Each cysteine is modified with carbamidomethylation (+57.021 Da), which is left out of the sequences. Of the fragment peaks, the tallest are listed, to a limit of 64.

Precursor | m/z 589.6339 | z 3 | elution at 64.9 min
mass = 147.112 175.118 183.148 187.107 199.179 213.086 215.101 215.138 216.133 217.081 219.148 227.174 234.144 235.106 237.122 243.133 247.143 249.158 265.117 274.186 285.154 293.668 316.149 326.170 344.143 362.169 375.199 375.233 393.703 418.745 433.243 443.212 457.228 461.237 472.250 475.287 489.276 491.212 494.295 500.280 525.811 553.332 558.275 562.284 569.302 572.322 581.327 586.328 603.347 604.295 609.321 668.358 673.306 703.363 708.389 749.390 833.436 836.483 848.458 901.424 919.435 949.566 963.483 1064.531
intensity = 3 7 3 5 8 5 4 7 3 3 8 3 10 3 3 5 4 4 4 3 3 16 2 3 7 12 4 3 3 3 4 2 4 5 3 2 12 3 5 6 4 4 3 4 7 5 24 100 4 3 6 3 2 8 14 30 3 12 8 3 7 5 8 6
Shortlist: {"FVDVEITDVYPNSLR": 0.99}
Modified residues: none
Calculated monoisotopic mass: 1765.8887 Da
Intensity explained: 63%
Peak identities: 175.12 [y1], 375.23 [y3], 489.28 [y4], 586.33 [y5], 293.67 [y5^2], 749.39 [y6], 375.20 [y6^2], 848.46 [y7], 963.48 [y8], 1064.53 [y9], 247.14 [b2], 362.17 [b3], 461.24 [b4], 703.36 [b6], 919.44 [b8], 472.25 [y4-NH3], 569.30 [y5-NH3], 285.15 [y5-NH3^2], 901.42 [b8-H2O], 219.15 [a2], 433.24 [a4], 187.11 [internal-VD-CO], 215.10 [internal-VD], 215.14 [internal-IT], 217.08 [internal-TD], 243.13 [internal-EI], 316.15 [internal-TDV], 344.14 [internal-DVE], 443.21 [internal-VDVE], 457.23 [internal-DVEI]

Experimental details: Proteolysis: trypsin. Acquisition details: instrument Orbitrap Fusion Lumos, fragmentation HCD.